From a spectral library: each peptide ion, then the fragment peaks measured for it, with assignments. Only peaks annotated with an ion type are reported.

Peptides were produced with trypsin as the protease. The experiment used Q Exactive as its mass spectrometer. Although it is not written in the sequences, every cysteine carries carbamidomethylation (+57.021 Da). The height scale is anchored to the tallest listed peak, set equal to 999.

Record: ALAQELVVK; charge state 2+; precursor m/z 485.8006
72.082	99	immonium V
84.082	53	immonium K-NH3
86.097	788	immonium L/I
101.072	41	immonium Q
129.103	103	y1-H2O
130.087	45	y1-NH3
147.114	119	y1
157.134	999	a2
185.129	489	b2
246.183	100	y2
256.167	44	b3
329.146	58	int AQE
345.252	70	y3
442.229	85	int LAQE
458.338	50	y4
587.380	127	y5
698.412	64	y6-NH3
715.439	124	y6
786.476	472	y7
Conf.: 99%

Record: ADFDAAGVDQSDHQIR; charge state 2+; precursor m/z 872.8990
120.081	311	immonium F
143.082	31	int AA
159.076	35	a2
175.120	140	y1
187.072	151	b2
235.108	48	int DF-CO
258.110	94	int DAA
263.104	178	int DF
288.205	100	y2
315.130	44	int DAAG
334.142	195	b3
378.131	100	int DFD
405.178	40	int FDAA
416.265	107	y3
431.155	65	b4-H2O
449.169	278	b4
492.213	77	a5
499.736	31	y8(2+)
502.192	58	b5-H2O
520.207	223	b5
549.271	37	y9(2+)
553.324	412	y4
577.784	197	y10(2+)
591.244	89	b6
613.303	242	y11(2+)
648.266	114	b7
648.822	268	y12(2+)
668.350	95	y5
706.335	104	y13(2+)
747.331	43	b8
755.386	188	y6
770.866	39	y14-H2O(2+)
779.871	182	y14(2+)
863.904	101	prec-H2O(2+)
883.443	355	y7
980.459	54	y8-H2O
981.449	60	y8-NH3
998.470	696	y8
1097.540	221	y9
1136.544	33	y10-H2O
1137.535	54	y10-NH3
1154.562	999	y10
1225.597	583	y11
1296.640	188	y12
1411.664	135	y13
Conf.: 99%

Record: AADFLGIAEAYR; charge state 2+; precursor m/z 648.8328
102.056	15	immonium E
115.088	141	a2
120.082	250	immonium F
136.077	48	immonium Y
143.082	216	b2
143.119	32	int LG-CO
158.093	12	y1-NH3
171.114	16	int LG
175.120	133	y1
185.131	33	int IA
233.167	74	int FL-CO
235.109	152	int AY
242.152	34	int GIA
258.110	532	b3
261.160	75	int FL
263.104	92	int DF
272.126	13	int AEA
318.183	30	int FLG
321.157	16	y2-NH3
334.142	62	int ADF
338.184	41	y2
371.193	31	int GIAE
376.189	52	int DFL
377.184	203	a4
392.191	13	y3-NH3
405.177	98	b4
409.222	92	y3
433.209	15	int DFLG
447.224	49	int ADFL
490.272	51	a5
518.265	17	b5
538.265	88	y4
575.291	28	b6
609.302	338	y5
722.391	109	y6
762.383	16	y7-NH3
779.409	999	y7
892.495	338	y8
1039.556	77	y9
1154.590	75	y10
Conf.: 99%

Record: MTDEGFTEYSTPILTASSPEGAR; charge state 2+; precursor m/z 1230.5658
175.119	35	y1
245.079	27	int DE
302.100	40	int DEG
303.179	67	y3
348.125	37	b3
435.189	22	int EGFT
529.276	214	y5
534.195	37	b5
616.308	101	y6
653.265	35	a6
663.247	27	b6-H2O
681.262	38	b6
703.339	201	y7
764.293	32	b7-H2O
774.375	218	y8
875.432	301	y9
893.344	82	b8-H2O
911.350	77	b8
988.516	209	y10
1056.404	70	b9-H2O
1074.423	32	b9
1198.650	999	y12
1299.700	252	y13
1386.730	471	y14
1549.795	393	y15
1660.855	27	y16-H2O
1678.848	203	y16
1779.897	254	y17
1926.971	25	y18
1983.953	74	y19
Conf.: 99%